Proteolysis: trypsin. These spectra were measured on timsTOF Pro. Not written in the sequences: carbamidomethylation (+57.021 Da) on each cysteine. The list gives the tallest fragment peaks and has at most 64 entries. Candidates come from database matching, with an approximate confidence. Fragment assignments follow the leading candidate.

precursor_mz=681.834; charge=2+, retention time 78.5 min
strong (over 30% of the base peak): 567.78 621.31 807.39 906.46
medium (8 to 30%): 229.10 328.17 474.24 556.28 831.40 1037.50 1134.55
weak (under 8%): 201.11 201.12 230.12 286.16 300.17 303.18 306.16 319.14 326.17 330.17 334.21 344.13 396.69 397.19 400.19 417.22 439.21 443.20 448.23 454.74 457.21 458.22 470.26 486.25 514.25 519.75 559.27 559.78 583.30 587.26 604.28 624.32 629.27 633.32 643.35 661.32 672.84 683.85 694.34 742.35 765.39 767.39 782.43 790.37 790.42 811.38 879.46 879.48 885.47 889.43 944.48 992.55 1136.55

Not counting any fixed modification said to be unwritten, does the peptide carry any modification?
Modifications to report: none.

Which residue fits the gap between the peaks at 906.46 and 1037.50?
The two peaks differ by 131.04; this matches methionine (M), residue mass 131.04.

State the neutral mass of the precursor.
Multiplying (m/z − 1.00728) by 2 gives a neutral mass of 1361.653 Da.

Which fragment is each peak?
303.18	y2
417.22	y3
474.24	y4
621.31	y5
807.39	y6
906.46	y7
1037.50	y8
1134.55	y9
567.78	y9 2+
624.32	y10 2+
326.17	b3
457.21	b4
556.28	b5
742.35	b6
889.43	b7
286.16	y2-NH3
400.19	y3-NH3
604.28	y5-NH3
790.37	y6-NH3
559.27	y9-NH3 2+
439.21	b4-H2O
201.12	a2
672.84	prec-H2O 2+
319.14	internal-FGN
328.17	internal-PMV
514.25	internal-PMVW
661.32	internal-PMVWF

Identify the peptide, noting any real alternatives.
DLPMVWFGNQR - 99%

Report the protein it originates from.
Alpha-methylacyl-CoA racemase (EDS130_LOCUS829, A0A813MN58, Adineta ricciae), residues 202 to 212.